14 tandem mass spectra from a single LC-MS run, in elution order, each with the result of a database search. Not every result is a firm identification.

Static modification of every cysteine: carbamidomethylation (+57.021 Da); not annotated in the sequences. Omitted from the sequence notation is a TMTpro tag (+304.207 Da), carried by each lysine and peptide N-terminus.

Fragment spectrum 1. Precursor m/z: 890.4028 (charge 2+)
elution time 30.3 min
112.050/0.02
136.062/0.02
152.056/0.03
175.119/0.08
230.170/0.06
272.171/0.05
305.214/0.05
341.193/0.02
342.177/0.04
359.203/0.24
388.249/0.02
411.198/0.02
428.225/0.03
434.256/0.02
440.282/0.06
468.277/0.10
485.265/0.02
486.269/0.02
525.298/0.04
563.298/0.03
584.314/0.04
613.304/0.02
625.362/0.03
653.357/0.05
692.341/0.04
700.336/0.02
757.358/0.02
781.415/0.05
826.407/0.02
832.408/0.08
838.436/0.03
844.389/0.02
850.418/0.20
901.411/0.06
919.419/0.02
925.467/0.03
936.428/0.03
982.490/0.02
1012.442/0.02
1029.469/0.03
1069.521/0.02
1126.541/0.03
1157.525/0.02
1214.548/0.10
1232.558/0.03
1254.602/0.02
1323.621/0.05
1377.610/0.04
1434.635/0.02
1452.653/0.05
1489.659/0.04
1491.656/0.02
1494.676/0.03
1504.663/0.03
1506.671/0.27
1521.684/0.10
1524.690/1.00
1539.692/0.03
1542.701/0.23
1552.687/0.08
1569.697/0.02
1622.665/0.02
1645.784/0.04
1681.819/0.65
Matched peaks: 175.119 is y1+, 359.203 is y3+, 468.277 is b1+, 525.298 is b2+, 653.357 is b3+, 781.415 is b4+, 838.436 is b5+, 925.467 is b6+, 982.490 is b7+, 1069.521 is b8+, 1126.541 is b9+, 1254.602 is b10+, 341.193 is y3-H2O+, 342.177 is y3-NH3+, 428.225 is y4-H3PO4+, 613.304 is y6-H3PO4+, 700.336 is y7-H3PO4+, 757.358 is y8-H3PO4+, 844.389 is y9-H3PO4+, 901.411 is y10-H3PO4+, 1029.469 is y11-H3PO4+, 1157.525 is y12-H3PO4+, 1214.548 is y13-H3PO4+, 1323.621 is b11-H3PO4+, 440.282 is a1+, 625.362 is a3+, 305.214 is cleaved tag
Proposed peptides:
1) YGQQGSGSGQS[+79.9663]PSR | 99%

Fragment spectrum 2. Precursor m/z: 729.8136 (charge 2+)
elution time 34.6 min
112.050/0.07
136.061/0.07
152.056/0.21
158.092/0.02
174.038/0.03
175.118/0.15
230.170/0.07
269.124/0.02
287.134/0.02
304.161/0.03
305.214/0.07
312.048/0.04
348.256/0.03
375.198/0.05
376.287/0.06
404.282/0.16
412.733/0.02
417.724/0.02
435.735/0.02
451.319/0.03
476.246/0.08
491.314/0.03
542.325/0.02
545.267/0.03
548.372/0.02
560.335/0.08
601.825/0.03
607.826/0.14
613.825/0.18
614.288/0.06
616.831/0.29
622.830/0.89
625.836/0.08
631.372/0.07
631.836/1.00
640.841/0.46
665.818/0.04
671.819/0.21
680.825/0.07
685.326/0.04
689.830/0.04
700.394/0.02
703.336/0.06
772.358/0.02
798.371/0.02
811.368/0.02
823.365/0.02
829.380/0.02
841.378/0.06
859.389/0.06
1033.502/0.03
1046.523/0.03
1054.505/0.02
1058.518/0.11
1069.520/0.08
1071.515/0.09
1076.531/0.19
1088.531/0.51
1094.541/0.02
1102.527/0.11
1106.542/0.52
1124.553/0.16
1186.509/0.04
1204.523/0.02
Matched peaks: 175.118 is y1+, 304.161 is y2+, 375.198 is y3+, 476.246 is y4+, 404.282 is b1+, 491.314 is b2+, 158.092 is y1-NH3+, 287.134 is y2-NH3+, 545.267 is y5-H2O+, 703.336 is y7-H3PO4+, 560.335 is b3-H3PO4+, 631.372 is b4-H3PO4+, 798.371 is b5-H3PO4+, 376.287 is a1+, 680.825 is precursor-H3PO4++, 305.214 is cleaved tag
Proposed peptides:
1) VSS[+79.9663]AS[+79.9663]STAER | 50%
2) VSS[+79.9663]ASS[+79.9663]TAER | 40%
Too few site-determining ions to place the modification firmly.

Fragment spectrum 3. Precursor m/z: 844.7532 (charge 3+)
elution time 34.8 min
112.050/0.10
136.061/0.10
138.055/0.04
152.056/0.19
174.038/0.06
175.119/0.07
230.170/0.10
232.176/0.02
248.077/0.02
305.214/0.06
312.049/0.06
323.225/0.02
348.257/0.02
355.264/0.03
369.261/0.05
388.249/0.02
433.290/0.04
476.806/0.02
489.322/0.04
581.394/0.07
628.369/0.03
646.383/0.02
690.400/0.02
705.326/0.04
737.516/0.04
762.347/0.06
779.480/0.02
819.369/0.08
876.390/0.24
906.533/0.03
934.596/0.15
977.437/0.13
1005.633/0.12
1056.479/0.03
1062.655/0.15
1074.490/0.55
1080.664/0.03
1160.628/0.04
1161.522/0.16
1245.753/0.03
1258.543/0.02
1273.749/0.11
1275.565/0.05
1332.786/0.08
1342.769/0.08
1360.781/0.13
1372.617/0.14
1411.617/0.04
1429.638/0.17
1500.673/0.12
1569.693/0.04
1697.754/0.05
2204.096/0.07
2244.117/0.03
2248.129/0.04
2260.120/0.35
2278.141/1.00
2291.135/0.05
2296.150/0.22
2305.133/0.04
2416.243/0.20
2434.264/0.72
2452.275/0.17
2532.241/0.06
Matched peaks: 175.119 is y1+, 705.326 is y9+, 762.347 is y10+, 819.369 is y11+, 876.390 is y12+, 977.437 is y13+, 1074.490 is y14+, 1161.522 is y15+, 1275.565 is y16+, 1372.617 is y17+, 1429.638 is y18+, 1500.673 is y19+, 737.516 is b1+, 369.261 is b1++, 433.290 is b2++, 1160.628 is b5+, 1056.479 is y14-H2O+, 1258.543 is y16-NH3+, 1411.617 is y18-H2O+, 1569.693 is y20-H3PO4+, 1697.754 is y21-H3PO4+, 934.596 is b3-H3PO4+, 1005.633 is b4-H3PO4+, 1062.655 is b5-H3PO4+, 1273.749 is b7-H3PO4+, 1360.781 is b8-H3PO4+, 2532.241 is precursor+, 305.214 is cleaved tag
Proposed peptides:
1) KQS[+79.9663]AGPNSPTGGGGGGGSGGTR | 99%

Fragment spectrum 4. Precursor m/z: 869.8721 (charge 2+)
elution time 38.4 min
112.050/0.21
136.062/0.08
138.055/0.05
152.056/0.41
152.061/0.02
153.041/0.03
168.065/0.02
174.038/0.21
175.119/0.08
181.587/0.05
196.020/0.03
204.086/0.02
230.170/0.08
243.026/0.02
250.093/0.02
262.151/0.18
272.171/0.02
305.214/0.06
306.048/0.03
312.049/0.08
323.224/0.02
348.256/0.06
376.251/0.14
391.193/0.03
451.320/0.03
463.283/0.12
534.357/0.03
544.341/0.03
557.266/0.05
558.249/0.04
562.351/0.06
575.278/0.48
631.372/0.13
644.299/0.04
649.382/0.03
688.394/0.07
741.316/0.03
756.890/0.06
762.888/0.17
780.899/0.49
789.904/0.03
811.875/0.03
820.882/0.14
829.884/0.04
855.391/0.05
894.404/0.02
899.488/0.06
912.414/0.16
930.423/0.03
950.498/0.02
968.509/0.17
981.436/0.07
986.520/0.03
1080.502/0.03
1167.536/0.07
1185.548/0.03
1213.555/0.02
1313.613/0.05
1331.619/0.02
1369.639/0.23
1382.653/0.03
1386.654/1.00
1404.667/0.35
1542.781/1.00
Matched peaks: 175.119 is y1+, 262.151 is y2+, 391.193 is y3+, 575.278 is y5+, 376.251 is b1+, 463.283 is b2+, 562.351 is b3+, 557.266 is y5-H2O+, 558.249 is y5-NH3+, 644.299 is y6-H3PO4+, 855.391 is y8-H3PO4+, 912.414 is y9-H3PO4+, 544.341 is b3-H2O+, 631.372 is b4-H3PO4+, 688.394 is b5-H3PO4+, 899.488 is b7-H3PO4+, 348.256 is a1+, 534.357 is a3+, 820.882 is precursor-H3PO4++, 305.214 is cleaved tag
Proposed peptides:
1) ASVS[+79.9663]GPNS[+79.9663]PSESR | 98%

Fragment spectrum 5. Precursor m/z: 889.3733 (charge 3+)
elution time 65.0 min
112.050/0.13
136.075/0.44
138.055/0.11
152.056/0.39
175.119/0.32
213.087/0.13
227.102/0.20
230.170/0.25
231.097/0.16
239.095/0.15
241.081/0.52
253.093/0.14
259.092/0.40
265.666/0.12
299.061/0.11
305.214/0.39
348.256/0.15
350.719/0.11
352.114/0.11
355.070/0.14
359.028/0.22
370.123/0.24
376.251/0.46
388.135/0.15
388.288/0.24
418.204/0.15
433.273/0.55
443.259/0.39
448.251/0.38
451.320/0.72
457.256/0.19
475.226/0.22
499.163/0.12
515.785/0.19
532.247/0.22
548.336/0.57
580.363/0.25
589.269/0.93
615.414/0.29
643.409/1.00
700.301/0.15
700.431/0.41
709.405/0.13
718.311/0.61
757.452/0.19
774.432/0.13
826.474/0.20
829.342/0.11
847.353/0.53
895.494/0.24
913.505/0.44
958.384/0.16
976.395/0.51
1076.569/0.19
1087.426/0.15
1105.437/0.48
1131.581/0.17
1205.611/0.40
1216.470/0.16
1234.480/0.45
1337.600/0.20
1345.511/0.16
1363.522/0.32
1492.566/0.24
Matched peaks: 175.119 is y1+, 418.204 is y4+, 475.226 is y5+, 532.247 is y6+, 589.269 is y7+, 718.311 is y8+, 847.353 is y9+, 976.395 is y10+, 1105.437 is y11+, 1234.480 is y12+, 1363.522 is y13+, 1492.566 is y14+, 376.251 is b1+, 433.273 is b2+, 643.409 is b4+, 700.431 is b5+, 757.452 is b6+, 700.301 is y8-H2O+, 829.342 is y9-H2O+, 958.384 is y10-H2O+, 1087.426 is y11-H2O+, 1216.470 is y12-H2O+, 1345.511 is y13-H2O+, 826.474 is b7-H3PO4+, 913.505 is b8-H3PO4+, 1076.569 is b9-H3PO4+, 1205.611 is b10-H3PO4+, 348.256 is a1+, 615.414 is a4+, 231.097 is int(EE-CO), 241.081 is int(EE-H2O), 259.092 is int(EE), 370.123 is int(EEE-H2O), 388.135 is int(EEE), 136.075 is imm Y, 305.214 is cleaved tag
Proposed peptides:
1) AGPLGGS[+79.9663]SYEEEEEEEGGGGGER | 75%
2) AGPLGGSS[+79.9663]YEEEEEEEGGGGGER | 20%
Too few site-determining ions to place the modification firmly.

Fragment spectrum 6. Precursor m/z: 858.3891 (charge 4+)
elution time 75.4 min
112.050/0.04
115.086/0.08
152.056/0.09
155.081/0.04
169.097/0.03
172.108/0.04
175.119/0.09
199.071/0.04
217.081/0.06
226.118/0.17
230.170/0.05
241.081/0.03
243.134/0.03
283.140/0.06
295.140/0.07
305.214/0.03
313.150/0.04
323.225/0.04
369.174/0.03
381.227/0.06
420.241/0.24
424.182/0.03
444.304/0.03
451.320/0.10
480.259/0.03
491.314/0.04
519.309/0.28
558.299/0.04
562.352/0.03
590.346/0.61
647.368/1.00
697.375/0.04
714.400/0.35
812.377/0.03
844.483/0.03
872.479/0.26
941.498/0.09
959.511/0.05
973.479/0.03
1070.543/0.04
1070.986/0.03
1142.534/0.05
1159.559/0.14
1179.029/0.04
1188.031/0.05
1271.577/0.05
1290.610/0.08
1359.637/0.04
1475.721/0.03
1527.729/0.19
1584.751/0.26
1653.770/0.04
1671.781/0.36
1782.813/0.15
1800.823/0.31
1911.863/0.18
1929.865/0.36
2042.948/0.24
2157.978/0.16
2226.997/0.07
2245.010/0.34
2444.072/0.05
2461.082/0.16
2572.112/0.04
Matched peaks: 175.119 is y1+, 444.304 is y3+, 812.377 is y7+, 420.241 is b1+, 519.309 is b2+, 590.346 is b3+, 647.368 is b4+, 872.479 is b6+, 959.511 is b7+, 1290.610 is b10+, 369.174 is y6-H2O++, 714.400 is y7-H3PO4+, 973.479 is y10-H3PO4+, 1159.559 is y11-H3PO4+, 1359.637 is y13-H3PO4+, 1527.729 is y15-H3PO4+, 1584.751 is y16-H3PO4+, 1671.781 is y17-H3PO4+, 1800.823 is y18-H3PO4+, 1929.865 is y19-H3PO4+, 2042.948 is y20-H3PO4+, 2157.978 is y21-H3PO4+, 2245.010 is y22-H3PO4+, 2461.082 is y24-H3PO4+, 941.498 is b7-H2O+, 1070.543 is b8-H2O+, 491.314 is a2+, 562.352 is a3+, 844.483 is a6+, 155.081 is int(GP), 169.097 is int(PA), 199.071 is int(SE-H2O), 217.081 is int(SE), 226.118 is int(PQ), 243.134 is int(LE), 283.140 is int(GPQ), 295.140 is int(PQS-H2O), 313.150 is int(PQS), 305.214 is cleaved tag
Proposed peptides:
1) DVAGPQSESDLEESGPAAEWSGDGSGS[+79.9663]LRR | 50%
2) DVAGPQSESDLEESGPAAEWSGDGS[+79.9663]GSLRR | 50%
Too few site-determining ions to place the modification firmly.

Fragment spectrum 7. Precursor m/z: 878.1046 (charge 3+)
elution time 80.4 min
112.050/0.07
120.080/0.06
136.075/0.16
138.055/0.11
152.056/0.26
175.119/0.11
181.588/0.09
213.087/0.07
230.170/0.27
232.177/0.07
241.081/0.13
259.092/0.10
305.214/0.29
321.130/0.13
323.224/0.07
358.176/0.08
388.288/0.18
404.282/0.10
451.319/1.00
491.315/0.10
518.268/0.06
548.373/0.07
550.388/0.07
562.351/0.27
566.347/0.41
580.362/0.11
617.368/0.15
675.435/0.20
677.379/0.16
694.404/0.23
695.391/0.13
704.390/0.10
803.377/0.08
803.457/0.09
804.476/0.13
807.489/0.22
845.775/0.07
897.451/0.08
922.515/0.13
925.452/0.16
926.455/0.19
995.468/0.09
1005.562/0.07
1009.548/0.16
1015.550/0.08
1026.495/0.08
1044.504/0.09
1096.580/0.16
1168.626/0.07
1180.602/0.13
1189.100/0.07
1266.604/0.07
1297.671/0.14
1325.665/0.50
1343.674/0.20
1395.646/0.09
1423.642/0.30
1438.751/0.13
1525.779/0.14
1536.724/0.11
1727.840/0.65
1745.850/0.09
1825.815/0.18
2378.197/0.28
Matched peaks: 451.319 is y1+, 566.347 is y2+, 694.404 is y3+, 807.489 is y4+, 922.515 is y5+, 1009.548 is y6+, 1096.580 is y7+, 358.176 is b3++, 1044.504 is b6+, 1423.642 is b9+, 1536.724 is b10+, 1825.815 is b13+, 677.379 is y3-NH3+, 617.368 is b3-H3PO4+, 897.451 is b5-H2O+, 1026.495 is b6-H2O+, 1325.665 is b9-H3PO4+, 1438.751 is b10-H3PO4+, 1525.779 is b11-H3PO4+, 803.377 is b11-H2O++, 1727.840 is b13-H3PO4+, 1395.646 is a9+, 136.075 is imm Y, 305.214 is cleaved tag
Proposed peptides:
1) SRS[+79.9663]LSESYELSSDLQDK | 85%
2) S[+79.9663]RSLSESYELSSDLQDK | 15%
Too few site-determining ions to place the modification firmly.

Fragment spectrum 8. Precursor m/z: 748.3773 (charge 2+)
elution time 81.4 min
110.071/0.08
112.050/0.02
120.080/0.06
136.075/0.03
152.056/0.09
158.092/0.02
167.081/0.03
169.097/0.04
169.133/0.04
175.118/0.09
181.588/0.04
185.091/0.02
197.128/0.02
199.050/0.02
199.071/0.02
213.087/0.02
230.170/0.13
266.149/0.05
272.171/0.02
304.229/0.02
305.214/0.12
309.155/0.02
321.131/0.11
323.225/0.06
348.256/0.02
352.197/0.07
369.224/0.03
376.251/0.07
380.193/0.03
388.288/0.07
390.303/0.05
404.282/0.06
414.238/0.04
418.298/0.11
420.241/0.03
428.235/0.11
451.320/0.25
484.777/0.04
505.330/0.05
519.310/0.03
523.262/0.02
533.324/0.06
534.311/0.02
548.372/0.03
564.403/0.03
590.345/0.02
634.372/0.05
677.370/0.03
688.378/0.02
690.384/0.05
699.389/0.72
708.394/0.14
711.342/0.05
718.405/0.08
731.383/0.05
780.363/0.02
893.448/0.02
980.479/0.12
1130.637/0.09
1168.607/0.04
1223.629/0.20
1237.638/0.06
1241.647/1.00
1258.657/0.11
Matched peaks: 175.118 is y1+, 523.262 is y5+, 711.342 is y7+, 418.298 is b1+, 505.330 is b2+, 158.092 is y1-NH3+, 780.363 is y8-H3PO4+, 893.448 is y9-H3PO4+, 980.479 is y10-H3PO4+, 390.303 is a1+, 699.389 is precursor-H3PO4++, 120.080 is imm F, 305.214 is cleaved tag
Proposed peptides:
1) ISIS[+79.9663]TSGGSFR | 95%

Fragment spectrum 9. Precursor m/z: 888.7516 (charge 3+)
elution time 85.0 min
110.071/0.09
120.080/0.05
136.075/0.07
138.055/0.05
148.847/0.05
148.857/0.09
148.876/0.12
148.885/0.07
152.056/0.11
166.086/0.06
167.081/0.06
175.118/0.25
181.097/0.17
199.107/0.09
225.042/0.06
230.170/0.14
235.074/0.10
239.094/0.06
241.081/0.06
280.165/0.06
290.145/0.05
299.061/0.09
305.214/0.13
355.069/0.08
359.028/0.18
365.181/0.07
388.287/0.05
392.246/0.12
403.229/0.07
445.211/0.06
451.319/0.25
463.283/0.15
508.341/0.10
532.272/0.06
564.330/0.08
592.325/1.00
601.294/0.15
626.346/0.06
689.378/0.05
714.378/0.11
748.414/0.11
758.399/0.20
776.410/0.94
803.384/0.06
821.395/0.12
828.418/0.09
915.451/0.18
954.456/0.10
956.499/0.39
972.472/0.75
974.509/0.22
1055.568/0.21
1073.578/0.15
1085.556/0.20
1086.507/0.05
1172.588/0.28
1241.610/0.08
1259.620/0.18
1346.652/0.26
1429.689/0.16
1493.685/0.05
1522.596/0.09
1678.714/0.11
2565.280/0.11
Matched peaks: 175.118 is y1+, 290.145 is y2+, 403.229 is y3+, 532.272 is y4+, 392.246 is b1+, 463.283 is b2+, 592.325 is b3+, 689.378 is b4+, 776.410 is b5+, 974.509 is b7+, 1073.578 is b8+, 601.294 is y5-H3PO4+, 714.378 is y6-H3PO4+, 828.418 is y7-H3PO4+, 915.451 is y8-H3PO4+, 972.472 is y9-H3PO4+, 1085.556 is y10-H3PO4+, 1172.588 is y11-H3PO4+, 1259.620 is y12-H3PO4+, 1346.652 is y13-H3PO4+, 1493.685 is y14-H3PO4+, 758.399 is b5-H2O+, 956.499 is b7-H2O+, 1055.568 is b8-H2O+, 564.330 is a3+, 748.414 is a5+, 181.097 is int(PT-H2O), 199.107 is int(PT), 235.074 is int(M[+15.9949]S), 445.211 is int(PTVM[+15.9949]), 305.214 is cleaved tag
Proposed peptides:
1) SAEPSPTVM[+15.9949]SSSLGSNLS[+79.9663]ELDR | 99%

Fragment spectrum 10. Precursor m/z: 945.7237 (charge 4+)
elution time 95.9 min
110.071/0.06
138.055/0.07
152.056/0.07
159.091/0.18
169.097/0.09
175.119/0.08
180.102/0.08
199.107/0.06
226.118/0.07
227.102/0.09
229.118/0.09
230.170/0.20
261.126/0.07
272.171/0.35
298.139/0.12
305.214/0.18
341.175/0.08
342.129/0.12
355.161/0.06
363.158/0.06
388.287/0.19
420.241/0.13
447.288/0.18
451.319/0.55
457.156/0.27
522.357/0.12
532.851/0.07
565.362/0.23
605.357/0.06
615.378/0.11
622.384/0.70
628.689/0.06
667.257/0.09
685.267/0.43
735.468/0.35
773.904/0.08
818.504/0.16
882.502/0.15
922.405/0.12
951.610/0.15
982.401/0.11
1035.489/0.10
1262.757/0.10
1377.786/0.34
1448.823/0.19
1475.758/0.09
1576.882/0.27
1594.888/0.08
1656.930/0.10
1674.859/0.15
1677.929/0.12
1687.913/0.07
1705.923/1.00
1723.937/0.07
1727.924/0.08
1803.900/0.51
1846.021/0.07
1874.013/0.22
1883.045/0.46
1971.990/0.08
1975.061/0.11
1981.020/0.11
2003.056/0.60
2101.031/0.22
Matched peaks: 451.319 is y1+, 565.362 is y2+, 622.384 is y3+, 735.468 is y4+, 882.502 is y5+, 420.241 is b1+, 951.610 is b3+, 532.851 is b4++, 1475.758 is b7+, 773.904 is b8++, 1674.859 is b9+, 1803.900 is b10+, 1971.990 is b12+, 2101.031 is b13+, 605.357 is y3-NH3+, 818.504 is y5-CH4SO+, 1262.757 is b6-H3PO4+, 1377.786 is b7-H3PO4+, 1448.823 is b8-H3PO4+, 1576.882 is b9-H3PO4+, 1705.923 is b10-H3PO4+, 1874.013 is b12-H3PO4+, 2003.056 is b13-H3PO4+, 169.097 is int(PA), 199.107 is int(EP-CO), 227.102 is int(EP), 229.118 is int(DL), 261.126 is int(IM[+15.9949]), 298.139 is int(EPA), 342.129 is int(PED), 355.161 is int(QEP), 457.156 is int(PEDD), 685.267 is int(PEDDLD), 305.214 is cleaved tag
Proposed peptides:
1) DVKIES[+79.9663]DAQEPAEPEDDLDIM[+15.9949]LGNK | 99%

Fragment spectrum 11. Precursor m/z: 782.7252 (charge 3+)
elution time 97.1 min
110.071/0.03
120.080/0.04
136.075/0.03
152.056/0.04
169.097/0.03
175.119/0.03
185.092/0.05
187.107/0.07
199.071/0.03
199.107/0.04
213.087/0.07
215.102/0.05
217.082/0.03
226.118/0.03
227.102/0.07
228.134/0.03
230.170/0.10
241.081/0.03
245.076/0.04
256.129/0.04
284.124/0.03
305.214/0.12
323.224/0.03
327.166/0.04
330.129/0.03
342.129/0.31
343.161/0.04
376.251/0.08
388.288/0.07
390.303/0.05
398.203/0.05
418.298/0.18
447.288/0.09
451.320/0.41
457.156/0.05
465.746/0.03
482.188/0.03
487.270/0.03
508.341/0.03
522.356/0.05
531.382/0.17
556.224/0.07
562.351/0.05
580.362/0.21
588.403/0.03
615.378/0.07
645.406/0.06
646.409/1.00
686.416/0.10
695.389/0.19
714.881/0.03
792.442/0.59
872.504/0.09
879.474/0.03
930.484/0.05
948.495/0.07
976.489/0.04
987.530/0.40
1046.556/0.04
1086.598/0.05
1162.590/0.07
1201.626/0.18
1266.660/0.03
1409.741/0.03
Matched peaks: 451.320 is y1+, 580.362 is y2+, 695.389 is y3+, 792.442 is y4+, 879.474 is y5+, 418.298 is b1+, 531.382 is b2+, 646.409 is b3+, 872.504 is b5+, 987.530 is b6+, 1086.598 is b7+, 1201.626 is b8+, 562.351 is y2-H2O+, 948.495 is y6-H3PO4+, 1162.590 is y8-H3PO4+, 390.303 is a1+, 185.092 is int(SP), 187.107 is int(DV-CO), 199.107 is int(PE-CO), 213.087 is int(DP), 215.102 is int(DV), 217.082 is int(ED-CO), 227.102 is int(PE), 245.076 is int(ED), 330.129 is int(DVD), 342.129 is int(DPE), 457.156 is int(DPED), 556.224 is int(PEDVD), 305.214 is cleaved tag
Proposed peptides:
1) LLDPEDVDVS[+79.9663]SPDEK | 80%
2) LLDPEDVDVSS[+79.9663]PDEK | 15%
Too few site-determining ions to place the modification firmly.

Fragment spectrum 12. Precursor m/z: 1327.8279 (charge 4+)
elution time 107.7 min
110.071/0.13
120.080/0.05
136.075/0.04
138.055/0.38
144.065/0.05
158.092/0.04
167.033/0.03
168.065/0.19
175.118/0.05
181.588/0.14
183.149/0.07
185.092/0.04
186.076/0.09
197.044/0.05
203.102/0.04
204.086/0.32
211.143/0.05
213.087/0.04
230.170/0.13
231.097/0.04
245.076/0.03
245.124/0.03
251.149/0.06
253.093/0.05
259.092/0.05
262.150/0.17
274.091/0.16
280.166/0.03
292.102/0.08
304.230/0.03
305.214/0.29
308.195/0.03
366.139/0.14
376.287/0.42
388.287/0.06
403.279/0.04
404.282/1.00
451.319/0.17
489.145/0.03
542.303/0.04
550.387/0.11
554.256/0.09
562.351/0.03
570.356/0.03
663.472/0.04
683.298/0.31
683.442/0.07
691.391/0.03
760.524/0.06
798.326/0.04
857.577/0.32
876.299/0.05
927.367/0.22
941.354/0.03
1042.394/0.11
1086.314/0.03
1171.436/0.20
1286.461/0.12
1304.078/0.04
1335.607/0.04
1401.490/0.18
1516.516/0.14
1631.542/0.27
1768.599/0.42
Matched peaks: 175.118 is y1+, 262.150 is y2+, 554.256 is y4+, 683.298 is y5+, 798.326 is y6+, 927.367 is y7+, 1042.394 is y8+, 1171.436 is y9+, 1286.461 is y10+, 1401.490 is y11+, 1516.516 is y12+, 1631.542 is y13+, 1768.599 is y14+, 941.354 is y15++, 404.282 is b1+, 158.092 is y1-NH3+, 245.124 is y2-NH3+, 876.299 is y14-NH3++, 570.356 is b3-H3PO4+, 683.442 is b4-H3PO4+, 376.287 is a1+, 203.102 is int(TE-CO), 213.087 is int(TE-H2O), 231.097 is int(TE), 245.076 is int(DE), 251.149 is int(LH), 253.093 is int(HD), 259.092 is int(EE), 489.145 is int(DEDE), 562.351 is int(KE), 691.391 is int(KEE), 110.071 is imm H, 120.080 is imm F, 136.075 is imm Y, 305.214 is cleaved tag
Proposed peptides:
1) VPS[+79.9663]ISTETEEEEVKEEETETSDLFLHDDDDEDEDEYESR | 60%
2) VPSIS[+79.9663]TETEEEEVKEEETETSDLFLHDDDDEDEDEYESR | 10%
3) VPSISTETEEEEVKEEETETS[+79.9663]DLFLHDDDDEDEDEYESR | 5%
Too few site-determining ions to place the modification firmly.

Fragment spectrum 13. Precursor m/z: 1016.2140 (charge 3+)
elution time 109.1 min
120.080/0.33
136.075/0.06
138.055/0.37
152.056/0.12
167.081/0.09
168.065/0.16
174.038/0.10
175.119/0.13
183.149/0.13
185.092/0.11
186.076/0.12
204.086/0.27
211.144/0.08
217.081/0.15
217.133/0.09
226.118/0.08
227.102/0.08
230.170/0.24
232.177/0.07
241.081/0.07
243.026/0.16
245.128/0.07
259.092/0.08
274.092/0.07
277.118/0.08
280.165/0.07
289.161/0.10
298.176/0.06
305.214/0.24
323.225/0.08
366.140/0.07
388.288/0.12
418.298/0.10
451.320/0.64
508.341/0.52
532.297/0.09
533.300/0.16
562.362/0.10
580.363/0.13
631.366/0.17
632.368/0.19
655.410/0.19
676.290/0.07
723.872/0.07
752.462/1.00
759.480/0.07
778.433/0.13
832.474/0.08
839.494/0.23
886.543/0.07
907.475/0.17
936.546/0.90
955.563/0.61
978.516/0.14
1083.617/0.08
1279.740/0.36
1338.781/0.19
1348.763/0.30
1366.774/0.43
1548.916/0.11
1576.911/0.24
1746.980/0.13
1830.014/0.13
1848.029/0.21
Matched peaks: 451.320 is y1+, 508.341 is y2+, 655.410 is y3+, 752.462 is y4+, 839.494 is y5+, 936.546 is y6+, 1083.617 is y7+, 562.362 is b2+, 886.543 is b6+, 955.563 is b7-H3PO4+, 1279.740 is b10-H3PO4+, 1366.774 is b11-H3PO4+, 723.872 is b11-H2O++, 1576.911 is b13-H3PO4+, 832.474 is b14-H3PO4++, 167.081 is int(SP-H2O), 183.149 is int(PL-CO), 185.092 is int(SP), 211.144 is int(PL), 217.133 is int(FP-CO), 226.118 is int(PGA), 245.128 is int(FP), 280.165 is int(SPL-H2O), 298.176 is int(SPL), 120.080 is imm F, 305.214 is cleaved tag
Proposed peptides:
1) TRPGAVS[+79.9663]PLNSPLSTTFPSPFGK | 90%
2) TRPGAVSPLNS[+79.9663]PLSTTFPSPFGK | 10%
Too few site-determining ions to place the modification firmly.

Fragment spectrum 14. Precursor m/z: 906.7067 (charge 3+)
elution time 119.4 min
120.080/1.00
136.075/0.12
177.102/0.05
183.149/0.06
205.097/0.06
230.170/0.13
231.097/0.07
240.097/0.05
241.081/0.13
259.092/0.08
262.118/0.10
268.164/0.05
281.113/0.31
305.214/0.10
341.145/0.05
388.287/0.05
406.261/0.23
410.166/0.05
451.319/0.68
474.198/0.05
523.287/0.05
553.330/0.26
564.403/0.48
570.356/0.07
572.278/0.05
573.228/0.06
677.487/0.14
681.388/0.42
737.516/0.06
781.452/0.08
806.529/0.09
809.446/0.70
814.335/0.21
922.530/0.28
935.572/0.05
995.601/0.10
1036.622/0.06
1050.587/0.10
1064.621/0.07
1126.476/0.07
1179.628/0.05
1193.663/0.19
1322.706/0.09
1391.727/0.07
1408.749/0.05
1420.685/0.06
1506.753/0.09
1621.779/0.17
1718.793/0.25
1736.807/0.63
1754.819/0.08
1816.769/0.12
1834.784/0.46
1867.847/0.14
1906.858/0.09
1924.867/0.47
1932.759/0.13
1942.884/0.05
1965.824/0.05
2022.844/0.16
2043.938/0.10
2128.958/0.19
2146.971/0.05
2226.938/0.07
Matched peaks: 281.113 is y2+, 737.516 is b1+, 995.601 is b3+, 1420.685 is b6+, 1932.759 is b10+, 1064.621 is b4-H3PO4+, 1193.663 is b5-H3PO4+, 1322.706 is b6-H3PO4+, 1834.784 is b10-H3PO4+, 1965.824 is b11-H3PO4+, 2022.844 is b12-H3PO4+, 2226.938 is b14-H3PO4+, 262.118 is int(GFG), 120.080 is imm F, 305.214 is cleaved tag
Proposed peptides:
1) KEES[+79.9663]EES[+79.9663]DDDMGFGLFD | 99%

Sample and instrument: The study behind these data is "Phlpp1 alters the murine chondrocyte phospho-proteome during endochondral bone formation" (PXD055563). The sample was sourced from Mus musculus. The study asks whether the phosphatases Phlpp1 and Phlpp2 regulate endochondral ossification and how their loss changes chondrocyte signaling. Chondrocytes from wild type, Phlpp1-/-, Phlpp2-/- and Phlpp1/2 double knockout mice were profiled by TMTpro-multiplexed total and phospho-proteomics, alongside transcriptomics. Sample conditions: material: chondrocytes; extract: phosphopeptide enriched (Fe-NTA); fraction: 02. The proteins had been digested by trypsin. Acquired on Orbitrap Fusion Lumos.